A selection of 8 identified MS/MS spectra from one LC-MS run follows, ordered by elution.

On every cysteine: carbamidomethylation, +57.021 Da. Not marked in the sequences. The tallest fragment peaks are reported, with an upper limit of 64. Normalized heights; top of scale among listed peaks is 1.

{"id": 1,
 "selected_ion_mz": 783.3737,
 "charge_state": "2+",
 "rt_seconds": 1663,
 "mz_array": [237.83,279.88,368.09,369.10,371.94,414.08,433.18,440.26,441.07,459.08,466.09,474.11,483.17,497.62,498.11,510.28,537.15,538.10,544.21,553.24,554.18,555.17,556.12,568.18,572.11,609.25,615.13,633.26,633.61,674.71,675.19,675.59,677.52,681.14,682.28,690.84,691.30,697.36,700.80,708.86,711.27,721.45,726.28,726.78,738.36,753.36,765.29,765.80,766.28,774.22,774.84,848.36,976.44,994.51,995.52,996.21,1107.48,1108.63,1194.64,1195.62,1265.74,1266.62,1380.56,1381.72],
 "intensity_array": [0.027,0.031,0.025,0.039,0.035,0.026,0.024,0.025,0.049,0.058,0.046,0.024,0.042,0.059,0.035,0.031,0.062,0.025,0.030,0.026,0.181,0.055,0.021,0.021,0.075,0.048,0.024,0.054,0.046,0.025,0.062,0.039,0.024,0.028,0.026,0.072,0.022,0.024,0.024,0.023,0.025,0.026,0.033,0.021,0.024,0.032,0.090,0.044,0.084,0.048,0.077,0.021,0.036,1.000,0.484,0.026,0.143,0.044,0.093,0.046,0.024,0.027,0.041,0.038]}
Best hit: NADASIPDAYDASKK
Confidence: high, 99%
Alternative assignments: none close
Theoretical neutral mass: 1564.7369 Da
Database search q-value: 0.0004
Measured neutral mass: 1564.733 Da
Residues whose order the peaks leave open: N1-A2, P7-A9, Y10-D11, A12-K15
Peak labels: 371.94 b4 | 433.18 y4 | 441.07 b5-H2O | 459.08 b5 | 544.21 a6 | 554.18 b6-H2O or y10++ | 572.11 b6 | 633.26 y12++ | 711.27 y6 | 765.29 y7-NH3 | 976.44 y9-H2O | 994.51 y9 | 995.52 y9 M+1 | 1107.48 y10 | 1108.63 y10 M+1 | 1194.64 y11 | 1195.62 y11 M+1 | 1380.56 y13 | 1381.72 y13 M+1

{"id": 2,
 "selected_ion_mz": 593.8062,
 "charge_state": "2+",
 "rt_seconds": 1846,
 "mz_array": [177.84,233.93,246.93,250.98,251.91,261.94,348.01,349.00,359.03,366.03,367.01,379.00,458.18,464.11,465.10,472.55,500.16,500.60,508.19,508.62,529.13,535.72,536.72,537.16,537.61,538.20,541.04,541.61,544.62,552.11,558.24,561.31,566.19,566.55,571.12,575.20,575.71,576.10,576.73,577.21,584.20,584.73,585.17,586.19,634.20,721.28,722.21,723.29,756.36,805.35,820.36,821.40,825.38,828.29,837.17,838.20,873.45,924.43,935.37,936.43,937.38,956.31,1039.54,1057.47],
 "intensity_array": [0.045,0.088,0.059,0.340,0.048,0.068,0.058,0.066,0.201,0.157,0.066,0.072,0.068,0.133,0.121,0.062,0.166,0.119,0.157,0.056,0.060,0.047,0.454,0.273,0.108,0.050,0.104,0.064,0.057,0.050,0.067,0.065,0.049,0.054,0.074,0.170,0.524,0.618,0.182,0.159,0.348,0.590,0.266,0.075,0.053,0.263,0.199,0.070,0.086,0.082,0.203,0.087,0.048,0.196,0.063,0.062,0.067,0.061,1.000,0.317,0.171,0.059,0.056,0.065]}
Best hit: LHDVSCLVSR as its M+1 isotope
Confidence: fairly high, 90%
Alternative assignments: none close
Theoretical neutral mass: 1184.5972 Da
Measured neutral mass: 1185.598 Da (M+1 peak)
Residues whose order the peaks leave open: C6-L7, S9-R10
Peak labels: 250.98 b2 | 261.94 y2 | 348.01 b3-H2O | 349.00 b3-NH3 | 366.03 b3 | 465.10 b4 | 536.72 y9++ | 552.11 b5 | 584.20 p-H2O++ | 634.20 y5 | 721.28 y6 | 820.36 y7 | 821.40 y7 M+1 | 825.38 b7 | 924.43 b8 | 935.37 y8 | 936.43 y8 M+1

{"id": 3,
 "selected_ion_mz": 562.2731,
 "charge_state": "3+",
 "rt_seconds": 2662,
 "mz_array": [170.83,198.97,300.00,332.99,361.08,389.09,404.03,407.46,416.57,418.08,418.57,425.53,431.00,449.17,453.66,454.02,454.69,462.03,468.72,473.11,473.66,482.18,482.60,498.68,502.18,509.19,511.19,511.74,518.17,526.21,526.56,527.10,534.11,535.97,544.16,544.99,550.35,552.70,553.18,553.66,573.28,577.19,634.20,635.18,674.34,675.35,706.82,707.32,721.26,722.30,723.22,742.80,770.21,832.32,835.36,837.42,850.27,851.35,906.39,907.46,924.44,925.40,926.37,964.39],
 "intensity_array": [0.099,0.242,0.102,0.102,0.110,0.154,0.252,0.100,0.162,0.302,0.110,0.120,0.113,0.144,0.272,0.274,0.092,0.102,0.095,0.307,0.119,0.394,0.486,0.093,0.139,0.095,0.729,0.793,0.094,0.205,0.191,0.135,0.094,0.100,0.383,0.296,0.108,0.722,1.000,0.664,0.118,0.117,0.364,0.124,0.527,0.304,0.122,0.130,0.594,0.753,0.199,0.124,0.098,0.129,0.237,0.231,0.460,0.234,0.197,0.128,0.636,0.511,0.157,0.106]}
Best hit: MKEYGIIESGDSLDK
Confidence: high, 99%
Alternative assignments: none close
Theoretical neutral mass: 1683.8026 Da
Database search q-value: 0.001
Measured neutral mass: 1683.797 Da
Residues whose order the peaks leave open: M1-E3, Y4-I6, D11-K15
Peak labels: 361.08 a3 or y7++ | 389.09 b3 | 418.08 b7++ | 482.18 y9++ | 526.21 b9++ | 577.19 y5 | 634.20 y6 | 635.18 y6 M+1 | 721.26 y7 | 722.30 b6 | 723.22 b6 M+1 | 832.32 y8-H2O | 835.36 b7 | 850.27 y8 | 851.35 y8 M+1 | 964.39 b8

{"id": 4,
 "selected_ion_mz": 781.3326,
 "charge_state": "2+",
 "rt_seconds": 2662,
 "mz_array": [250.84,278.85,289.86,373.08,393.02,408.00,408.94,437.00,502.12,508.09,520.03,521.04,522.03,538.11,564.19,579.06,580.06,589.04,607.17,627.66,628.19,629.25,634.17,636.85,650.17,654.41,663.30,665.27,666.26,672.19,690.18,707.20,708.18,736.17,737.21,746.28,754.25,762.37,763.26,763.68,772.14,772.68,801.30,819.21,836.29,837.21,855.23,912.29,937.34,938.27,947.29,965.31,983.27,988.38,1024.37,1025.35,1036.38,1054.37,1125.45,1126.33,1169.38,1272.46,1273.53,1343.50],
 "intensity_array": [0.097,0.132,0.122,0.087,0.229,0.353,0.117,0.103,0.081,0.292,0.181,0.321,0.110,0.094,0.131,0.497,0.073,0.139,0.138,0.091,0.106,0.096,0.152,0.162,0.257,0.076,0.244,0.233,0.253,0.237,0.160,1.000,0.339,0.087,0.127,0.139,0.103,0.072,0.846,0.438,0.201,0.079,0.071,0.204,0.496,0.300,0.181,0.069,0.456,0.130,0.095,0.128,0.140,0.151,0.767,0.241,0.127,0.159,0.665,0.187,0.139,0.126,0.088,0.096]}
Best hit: SMAFTSTEGAADSMR
Confidence: high, 99%
Alternative assignments: none close
Theoretical neutral mass: 1560.6548 Da
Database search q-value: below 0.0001
Measured neutral mass: 1560.651 Da
Residues whose order the peaks leave open: S1-M2, S13-R15
Peak labels: 289.86 b3 | 393.02 y3 | 437.00 b4 | 508.09 y4 | 520.03 b5-H2O | 538.11 b5 | 579.06 y5 | 580.06 y5 M+1 | 607.17 b6-H2O | 636.85 y12++ | 650.17 y6 | 672.19 y13++ | 690.18 y7-NH3 | 707.20 y7 | 708.18 y7 M+1 | 772.14 p-H2O++ | 819.21 y8-NH3 | 836.29 y8 | 837.21 y8 M+1 | 855.23 b8 | 912.29 b9 | 937.34 y9 | 938.27 y9 M+1 | 965.31 b10-H2O | 983.27 b10 | 1024.37 y10 | 1025.35 y10 M+1 | 1036.38 b11-H2O | 1054.37 b11 | 1125.45 y11 | 1126.33 y11 M+1 | 1169.38 b12 | 1272.46 y12 | 1273.53 y12 M+1 | 1343.50 y13

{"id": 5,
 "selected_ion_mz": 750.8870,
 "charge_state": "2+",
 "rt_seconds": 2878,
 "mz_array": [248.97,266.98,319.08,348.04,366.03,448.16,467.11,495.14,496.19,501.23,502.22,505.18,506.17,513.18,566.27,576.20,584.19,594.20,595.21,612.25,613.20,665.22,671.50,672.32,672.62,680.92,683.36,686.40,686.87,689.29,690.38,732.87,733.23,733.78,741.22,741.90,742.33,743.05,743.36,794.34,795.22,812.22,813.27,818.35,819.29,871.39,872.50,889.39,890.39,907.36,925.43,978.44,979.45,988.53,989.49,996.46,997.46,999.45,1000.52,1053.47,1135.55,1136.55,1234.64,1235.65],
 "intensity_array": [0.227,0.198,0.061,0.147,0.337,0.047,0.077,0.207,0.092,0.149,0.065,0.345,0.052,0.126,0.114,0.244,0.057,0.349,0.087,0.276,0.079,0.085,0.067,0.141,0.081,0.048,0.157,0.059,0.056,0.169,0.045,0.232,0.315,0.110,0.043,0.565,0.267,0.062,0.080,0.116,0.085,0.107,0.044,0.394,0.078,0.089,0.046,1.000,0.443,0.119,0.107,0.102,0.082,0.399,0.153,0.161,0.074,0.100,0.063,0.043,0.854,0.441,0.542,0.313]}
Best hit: EHVFVAELAGETAK
Confidence: high, 99%
Alternative assignments: none close
Theoretical neutral mass: 1499.7620 Da
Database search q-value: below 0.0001
Measured neutral mass: 1499.759 Da
Residues whose order the peaks leave open: T12-K14
Peak labels: 248.97 b2-H2O | 266.98 b2 | 319.08 y3 | 348.04 b3-H2O | 366.03 b3 | 448.16 y4 | 495.14 b4-H2O | 496.19 b4-H2O M+1 | 505.18 y5 | 506.17 y5 M+1 | 513.18 b4 | 576.20 y6 | 584.19 a5 | 594.20 b5-H2O | 595.21 b5-H2O M+1 | 612.25 b5 | 613.20 b5 M+1 | 665.22 b6-H2O | 672.32 y7-NH3 | 683.36 b6 | 686.40 y13++ | 689.29 y7 | 690.38 y7 M+1 | 741.90 p-H2O++ | 794.34 b7-H2O | 812.22 b7 | 813.27 b7 M+1 | 818.35 y8 | 819.29 y8 M+1 | 871.39 y9-H2O | 872.50 y9-H2O M+1 | 889.39 y9 | 890.39 y9 M+1 | 907.36 b8-H2O | 925.43 b8 | 978.44 b9-H2O | 988.53 y10 | 989.49 y10 M+1 | 996.46 b9 | 997.46 b9 M+1 | 1053.47 b10 | 1135.55 y11 | 1136.55 y11 M+1 | 1234.64 y12 | 1235.65 y12 M+1

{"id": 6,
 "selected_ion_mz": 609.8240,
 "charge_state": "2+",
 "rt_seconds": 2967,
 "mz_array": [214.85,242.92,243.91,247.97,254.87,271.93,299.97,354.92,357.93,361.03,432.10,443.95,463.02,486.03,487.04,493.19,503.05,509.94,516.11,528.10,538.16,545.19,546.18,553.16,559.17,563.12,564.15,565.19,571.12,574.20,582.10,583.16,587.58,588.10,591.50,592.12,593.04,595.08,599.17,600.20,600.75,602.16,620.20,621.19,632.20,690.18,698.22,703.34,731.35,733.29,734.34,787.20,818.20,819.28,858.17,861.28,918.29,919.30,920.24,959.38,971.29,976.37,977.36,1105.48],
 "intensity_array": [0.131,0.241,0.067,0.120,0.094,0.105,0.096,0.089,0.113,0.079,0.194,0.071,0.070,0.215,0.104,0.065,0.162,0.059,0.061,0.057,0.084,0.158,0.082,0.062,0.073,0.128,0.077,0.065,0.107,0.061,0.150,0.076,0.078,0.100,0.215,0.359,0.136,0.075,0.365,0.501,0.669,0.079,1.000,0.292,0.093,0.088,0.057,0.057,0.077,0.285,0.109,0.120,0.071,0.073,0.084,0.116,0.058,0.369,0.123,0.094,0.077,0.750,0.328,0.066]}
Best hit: IEDQIGMAITK
Confidence: high, 99%
Alternative assignments: none close
Theoretical neutral mass: 1217.6326 Da
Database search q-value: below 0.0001
Measured neutral mass: 1217.633 Da
Residues whose order the peaks leave open: T10-K11
Peak labels: 214.85 a2 | 242.92 b2 | 247.97 y2 | 357.93 b3 | 361.03 y3 | 432.10 y4 | 486.03 b4 | 553.16 y10++ | 563.12 y5 | 571.12 a5 | 582.10 b5-NH3 | 583.16 b5-NH3 M+1 | 599.17 b5 | 600.75 p-H2O++ | 602.16 y6-H2O | 620.20 y6 | 621.19 y6 M+1 | 733.29 y7 | 734.34 y7 M+1 | 787.20 b7 | 858.17 b8 | 861.28 y8 | 959.38 y9-NH3 | 971.29 b9 | 976.37 y9 | 977.36 y9 M+1 | 1105.48 y10

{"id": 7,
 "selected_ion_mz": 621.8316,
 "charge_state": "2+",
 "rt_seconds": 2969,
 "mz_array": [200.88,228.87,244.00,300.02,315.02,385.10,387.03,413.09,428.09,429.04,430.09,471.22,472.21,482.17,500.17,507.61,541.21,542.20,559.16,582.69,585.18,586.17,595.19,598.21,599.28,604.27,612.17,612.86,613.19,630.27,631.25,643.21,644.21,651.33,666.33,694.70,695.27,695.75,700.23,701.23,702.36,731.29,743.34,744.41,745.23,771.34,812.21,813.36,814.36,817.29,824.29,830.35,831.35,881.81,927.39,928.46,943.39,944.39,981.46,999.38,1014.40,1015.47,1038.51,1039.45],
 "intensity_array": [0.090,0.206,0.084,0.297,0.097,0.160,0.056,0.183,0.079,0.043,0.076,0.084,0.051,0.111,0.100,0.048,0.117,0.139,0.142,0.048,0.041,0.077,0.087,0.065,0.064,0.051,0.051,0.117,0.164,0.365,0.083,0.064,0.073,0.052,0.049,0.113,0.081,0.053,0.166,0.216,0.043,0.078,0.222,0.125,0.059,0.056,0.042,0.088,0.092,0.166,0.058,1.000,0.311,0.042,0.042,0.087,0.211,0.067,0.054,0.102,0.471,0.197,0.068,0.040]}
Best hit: VEAISLAEDAPK
Confidence: fairly high, 90%
Alternative assignments: VEAISLADEAPK [very low, 10%]
Another sequence also explains some of the peaks.
Theoretical neutral mass: 1241.6503 Da
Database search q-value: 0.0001
Measured neutral mass: 1241.649 Da
Residues whose order the peaks leave open: V1-E2, P11-K12
Peak labels for the first candidate: 200.88 a2 | 228.87 b2 | 244.00 y2 | 300.02 b3 | 315.02 y3 | 385.10 a4 | 413.09 b4 | 430.09 y4 | 482.17 b5-H2O | 500.17 b5 | 507.61 y10++ | 541.21 y5-H2O | 542.20 y5-NH3 | 559.16 y5 | 595.19 b6-H2O | 612.17 y6-H2O | 612.86 p-H2O++ | 630.27 y6 | 631.25 y6 M+1 | 666.33 b7-H2O | 743.34 y7 | 744.41 y7 M+1 | 812.21 y8-H2O | 813.36 b8 | 830.35 y8 | 831.35 y8 M+1 | 928.46 b9 | 943.39 y9 | 944.39 y9 M+1 | 981.46 b10-H2O | 999.38 b10 | 1014.40 y10 | 1015.47 y10 M+1

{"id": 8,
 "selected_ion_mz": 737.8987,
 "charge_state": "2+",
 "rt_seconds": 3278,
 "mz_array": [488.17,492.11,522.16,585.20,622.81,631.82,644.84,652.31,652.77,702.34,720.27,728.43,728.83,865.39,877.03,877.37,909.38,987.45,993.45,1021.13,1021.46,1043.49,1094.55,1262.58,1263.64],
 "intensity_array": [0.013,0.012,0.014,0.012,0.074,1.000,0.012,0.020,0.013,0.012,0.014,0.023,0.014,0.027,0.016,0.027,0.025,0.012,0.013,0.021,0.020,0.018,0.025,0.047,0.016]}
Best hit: IVPATQYDVEAIR
Confidence: high, 99%
Alternative assignments: none close
Theoretical neutral mass: 1473.7827 Da
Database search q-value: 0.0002
Measured neutral mass: 1473.783 Da
Residues whose order the peaks leave open: I1-V2, P3-A4, T5-Q6, Y7-V9, E10-R13
Peak labels: 622.81 y11-H2O++ | 631.82 y11++ | 865.39 y7 | 987.45 b9 | 1094.55 y9 | 1262.58 y11 | 1263.64 y11 M+1

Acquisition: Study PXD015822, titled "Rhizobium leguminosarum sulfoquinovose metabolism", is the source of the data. Species: Rhizobium cf. leguminosarum. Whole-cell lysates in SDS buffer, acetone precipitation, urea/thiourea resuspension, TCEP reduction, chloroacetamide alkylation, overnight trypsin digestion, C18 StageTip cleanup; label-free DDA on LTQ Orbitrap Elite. Sample conditions: material: whole cell lysate; treatment: sulfoquinovose. Proteins were cut into peptides with trypsin. The peptide ions were fragmented by CID; the mass spectrometer was LTQ Orbitrap Elite. Fragment masses are of low resolution, good to about 0.5 m/z.